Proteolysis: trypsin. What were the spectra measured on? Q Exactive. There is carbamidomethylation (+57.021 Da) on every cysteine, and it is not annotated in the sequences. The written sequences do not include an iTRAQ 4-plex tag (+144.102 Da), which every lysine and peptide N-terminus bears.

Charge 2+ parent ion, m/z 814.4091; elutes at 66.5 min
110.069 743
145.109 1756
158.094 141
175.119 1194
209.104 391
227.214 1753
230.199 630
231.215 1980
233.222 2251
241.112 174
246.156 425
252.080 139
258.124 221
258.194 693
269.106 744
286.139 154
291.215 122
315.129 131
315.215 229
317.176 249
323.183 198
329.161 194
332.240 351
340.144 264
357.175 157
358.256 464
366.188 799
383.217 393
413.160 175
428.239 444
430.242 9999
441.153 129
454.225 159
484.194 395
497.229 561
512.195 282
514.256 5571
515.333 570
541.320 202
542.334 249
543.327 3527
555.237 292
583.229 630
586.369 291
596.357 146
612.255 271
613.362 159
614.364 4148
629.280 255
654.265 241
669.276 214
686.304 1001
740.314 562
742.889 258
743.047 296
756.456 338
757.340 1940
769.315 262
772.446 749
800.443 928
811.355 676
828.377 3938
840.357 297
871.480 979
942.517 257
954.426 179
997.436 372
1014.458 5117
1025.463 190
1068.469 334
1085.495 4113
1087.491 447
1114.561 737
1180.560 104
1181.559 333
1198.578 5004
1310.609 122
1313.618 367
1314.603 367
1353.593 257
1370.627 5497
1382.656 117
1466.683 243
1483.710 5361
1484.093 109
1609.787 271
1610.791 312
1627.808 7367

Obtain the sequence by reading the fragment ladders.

Charge 2+ and m/z 814.4091 put the neutral mass of the precursor at 1626.804 Da.

y series, reading in from the C-terminus, initial value water plus a proton (19.018):
y1 175.119: +156.101 = R
y2 246.156: +71.037 = A
y3 383.217: +137.061 = H
y4 514.256: +131.039 = M
y5 629.280: +115.024 = D
y6 686.304: +57.024 = G
y7 757.340: +71.036 = A
y8 828.377: +71.037 = A
y9 1014.458: +186.081 = W
y10 1085.495: +71.037 = A
y11 1198.578: +113.083 = L/I
y12 1313.618: +115.040 = D
y13 1370.627: +57.009 = G
From the last y ion to the intact peptide (MH+): 257.18 = L/I with the terminal +144.10

b series, read from the N-terminus, starting from a proton (1.007):
b1 258.194: +257.187 = L/I with the terminal +144.10
b2 315.215: +57.021 = G
b3 430.242: +115.027 = D
b4 543.327: +113.085 = L/I
b5 614.364: +71.037 = A
b6 800.443: +186.079 = W
b7 871.480: +71.037 = A
b8 942.517: +71.037 = A
b10 1114.561: +172.044 = maybe D + G; order not shown
b12 1382.656: +268.095 = maybe H + M; order not shown
Going from the last b ion to the whole peptide (MH+ minus water): 227.14 = maybe A + R, or L/I + N, or Q + V; order not shown

IGDLAWAAGDMHAR, calculated mass 1626.806 Da, is the peptide that was matched. These steps cannot tell L from I.

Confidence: confident
Peak assignments: 110.069: H immonium, 145.109: cleaved tag, 158.094: y1-NH3, 175.119: y1, 209.104: int HA, 230.199: a1, 241.112: int MH-CO, 246.156: y2, 258.124: int AW, 258.194: b1, 269.106: int MH, 286.139: int GDL, 315.129: int AAGD, 315.215: b2, 329.161: int AWA, 340.144: int MHA, 357.175: int GDLA, 366.188: y3-NH3, 383.217: y3, 430.242: b3, 441.153: int GDMH, 497.229: y4-NH3, 514.256: y4, 515.333: a4, 543.327: b4, 586.369: a5, 596.357: b5-H2O, 612.255: y5-NH3, 614.364: b5, 629.280: y5, 669.276: y6-NH3, 686.304: y6, 740.314: y7-NH3, 757.340: y7, 772.446: a6, 800.443: b6, 811.355: y8-NH3, 828.377: y8, 871.480: b7, 942.517: b8, 997.436: y9-NH3, 1014.458: y9, 1068.469: y10-NH3, 1085.495: y10, 1114.561: b10, 1180.560: y11-H2O, 1181.559: y11-NH3, 1198.578: y11, 1313.618: y12, 1353.593: y13-NH3, 1370.627: y13, 1382.656: b12, 1627.808: precursor